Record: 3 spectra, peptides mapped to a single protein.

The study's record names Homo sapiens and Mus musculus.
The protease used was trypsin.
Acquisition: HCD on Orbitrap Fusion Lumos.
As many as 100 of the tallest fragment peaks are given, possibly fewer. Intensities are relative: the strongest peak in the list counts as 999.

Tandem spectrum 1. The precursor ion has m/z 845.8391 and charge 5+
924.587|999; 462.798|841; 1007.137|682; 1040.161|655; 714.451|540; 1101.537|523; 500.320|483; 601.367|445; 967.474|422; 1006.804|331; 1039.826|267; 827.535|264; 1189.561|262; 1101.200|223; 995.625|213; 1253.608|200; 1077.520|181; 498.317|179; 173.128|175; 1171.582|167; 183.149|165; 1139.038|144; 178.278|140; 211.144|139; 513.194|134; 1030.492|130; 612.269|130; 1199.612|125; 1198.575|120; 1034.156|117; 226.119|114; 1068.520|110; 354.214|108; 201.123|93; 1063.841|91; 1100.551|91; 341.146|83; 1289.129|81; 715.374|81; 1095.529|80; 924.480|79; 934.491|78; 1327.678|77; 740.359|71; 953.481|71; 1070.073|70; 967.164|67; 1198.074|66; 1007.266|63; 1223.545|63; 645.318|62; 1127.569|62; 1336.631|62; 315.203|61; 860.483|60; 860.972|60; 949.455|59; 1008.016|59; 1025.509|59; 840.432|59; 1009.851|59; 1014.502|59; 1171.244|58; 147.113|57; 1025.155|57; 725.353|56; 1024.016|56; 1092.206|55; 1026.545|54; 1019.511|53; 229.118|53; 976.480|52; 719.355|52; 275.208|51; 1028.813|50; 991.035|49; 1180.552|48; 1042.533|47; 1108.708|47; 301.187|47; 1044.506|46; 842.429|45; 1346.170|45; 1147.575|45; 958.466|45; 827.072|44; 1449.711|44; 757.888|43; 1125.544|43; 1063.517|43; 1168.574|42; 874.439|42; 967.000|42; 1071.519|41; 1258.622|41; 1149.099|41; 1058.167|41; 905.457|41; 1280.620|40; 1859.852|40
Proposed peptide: SLYAARQYFVQWC(cam)ADRNFTKPQDGDVIAPLITPQKK (99%)
Peak annotations:
147.113	y1+ +K
275.208	y2+ +K
500.320	y4+ +PQ
601.367	y5+ +T
301.187	y5++
714.451	y6+ +I
827.535	y7+ +L
924.587	y8+ +P
462.798	y8++
995.625	y9+ +A
498.317	y9++
1108.708	y10+ +I
860.483	y16++
201.123	b2+ +SL
953.481	b8+
1100.551	b9+ +F
1199.612	b10+ +V
1327.678	b11+ +Q
1859.852	b15+
1139.038	b18++ +RNF
1189.561	b19++ +T
1253.608	b20++ +K
949.455	b23+++ +PQD
1006.804	b25+++ +GD
1039.826	b26+++ +V
1077.520	b27+++ +I
1101.200	b28+++ +A
1171.244	b30+++ +PL
1180.552	b19-H2O++
173.128	a2+
842.429	precursor-NH3^5
183.149	internal-PL-CO
211.144	internal-PL
226.119	internal-PQ
341.146	internal-PQD
354.214	internal-KPQ
513.194	internal-PQDGD
1007.137	b25+++ isotope
1040.161	b26+++ isotope
1101.537	b28+++ isotope
1171.582	b30+++ isotope
Looks chimeric with: TRGGSPYNQFDIIPGDTLGGHTGPAGDSWLPAK, charge 4, m/z 846.42; its peaks: y3+ 315.203, b11+ 1223.545, b12+ 1336.631, b13+ 1449.711

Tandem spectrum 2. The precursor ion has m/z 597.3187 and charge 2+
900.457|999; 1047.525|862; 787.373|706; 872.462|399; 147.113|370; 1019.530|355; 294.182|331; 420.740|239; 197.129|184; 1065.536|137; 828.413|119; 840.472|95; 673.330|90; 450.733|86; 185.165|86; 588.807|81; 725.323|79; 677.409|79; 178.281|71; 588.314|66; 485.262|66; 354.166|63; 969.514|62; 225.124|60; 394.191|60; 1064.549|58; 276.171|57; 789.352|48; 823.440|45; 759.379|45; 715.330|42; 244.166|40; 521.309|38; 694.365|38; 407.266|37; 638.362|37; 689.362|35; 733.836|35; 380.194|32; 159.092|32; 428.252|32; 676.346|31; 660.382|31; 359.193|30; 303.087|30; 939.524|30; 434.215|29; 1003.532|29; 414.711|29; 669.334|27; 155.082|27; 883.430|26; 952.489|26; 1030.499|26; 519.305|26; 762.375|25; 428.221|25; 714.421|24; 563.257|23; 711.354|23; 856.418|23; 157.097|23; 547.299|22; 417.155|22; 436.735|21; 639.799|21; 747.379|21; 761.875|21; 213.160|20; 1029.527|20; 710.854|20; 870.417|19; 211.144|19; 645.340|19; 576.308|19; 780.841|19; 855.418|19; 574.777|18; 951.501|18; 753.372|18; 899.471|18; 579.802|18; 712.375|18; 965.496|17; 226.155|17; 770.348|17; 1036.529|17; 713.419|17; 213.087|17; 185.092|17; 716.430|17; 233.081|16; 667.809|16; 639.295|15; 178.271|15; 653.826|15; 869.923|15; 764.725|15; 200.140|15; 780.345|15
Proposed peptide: (pyro)-QIEYRNLFK (99%)
Peak annotations:
147.113	y1+ +K
294.182	y2+ +F
407.266	y3+ +L
521.309	y4+ +N
677.409	y5+ +R
840.472	y6+ +Y
420.740	y6++
969.514	y7+ +E
485.262	y7++
225.124	b2+ +(pyro)-QI
354.166	b3+ +E
673.330	b5+ +YR
787.373	b6+ +N
394.191	b6++
900.457	b7+ +L
450.733	b7++
1047.525	b8+ +F
276.171	y2-H2O+
660.382	y5-NH3+
823.440	y6-NH3+
951.501	y7-H2O+
952.489	y7-NH3+
770.348	b6-NH3+
883.430	b7-NH3+
1030.499	b8-NH3+
197.129	a2+
645.340	a5+
759.379	a6+
872.462	a7+
1019.530	a8+
588.314	precursor-H2O++
588.807	precursor-NH3++
434.215	internal-YRN
547.299	internal-YRNL
563.257	internal-EYRN

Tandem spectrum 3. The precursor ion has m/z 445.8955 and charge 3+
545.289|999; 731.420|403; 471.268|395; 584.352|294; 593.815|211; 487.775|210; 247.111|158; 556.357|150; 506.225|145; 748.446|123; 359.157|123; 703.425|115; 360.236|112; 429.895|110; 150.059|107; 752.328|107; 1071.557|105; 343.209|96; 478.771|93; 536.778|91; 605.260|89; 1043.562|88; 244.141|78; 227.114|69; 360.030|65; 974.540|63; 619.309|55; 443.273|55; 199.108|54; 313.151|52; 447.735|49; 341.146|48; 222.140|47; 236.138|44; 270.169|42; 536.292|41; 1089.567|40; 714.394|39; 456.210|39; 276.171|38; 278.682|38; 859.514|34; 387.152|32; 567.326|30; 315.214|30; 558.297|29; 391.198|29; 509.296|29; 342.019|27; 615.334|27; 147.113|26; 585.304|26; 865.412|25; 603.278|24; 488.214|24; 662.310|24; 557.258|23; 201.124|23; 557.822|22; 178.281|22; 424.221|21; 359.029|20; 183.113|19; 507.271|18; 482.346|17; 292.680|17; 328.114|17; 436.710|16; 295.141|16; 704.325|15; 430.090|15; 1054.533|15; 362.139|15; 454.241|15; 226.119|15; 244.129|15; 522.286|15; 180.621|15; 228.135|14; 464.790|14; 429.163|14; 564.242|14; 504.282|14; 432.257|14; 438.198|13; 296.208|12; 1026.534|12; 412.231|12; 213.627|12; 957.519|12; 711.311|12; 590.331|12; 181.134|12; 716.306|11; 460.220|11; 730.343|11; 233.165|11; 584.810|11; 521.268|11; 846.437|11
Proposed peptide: SRVQLFKDDPM (99%)
Peak annotations:
150.059	y1+ +M
247.111	y2+ +P
362.139	y3+ +D
605.260	y5+ +KD
752.328	y6+ +F
865.412	y7+ +L
244.141	b2+ +SR
343.209	b3+ +V
471.268	b4+ +Q
236.138	b4++
584.352	b5+ +L
292.680	b5++
731.420	b6+ +F
859.514	b7+ +K
974.540	b8+ +D
487.775	b8++
1089.567	b9+ +D
545.289	b9++
593.815	b10++ +P
227.114	b2-NH3+
454.241	b4-NH3+
567.326	b5-NH3+
714.394	b6-NH3+
957.519	b8-NH3+
478.771	b8-H2O++
1071.557	b9-H2O+
536.778	b9-NH3++
584.810	b10-H2O++
585.304	b10-NH3++
315.214	a3+
443.273	a4+
556.357	a5+
703.425	a6+
228.135	internal-VQ
244.129	internal-KD
276.171	internal-FK
328.114	internal-DDP
359.157	internal-KDD
391.198	internal-FKD
456.210	internal-KDDP
504.282	internal-LFKD
506.225	internal-FKDD

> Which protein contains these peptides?
Deoxynucleoside triphosphate triphosphohydrolase SAMHD1 (SAMHD1, Q9Y3Z3, Homo sapiens).

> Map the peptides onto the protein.
QIEYRNLFK (447-455), SLYAARQYFVQWCADRNFTKPQDGDVIAPLITPQKK (561-596), SRVQLFKDDPM (616-626).

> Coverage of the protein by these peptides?
The protein has 626 residues and they cover 56 of them (9%).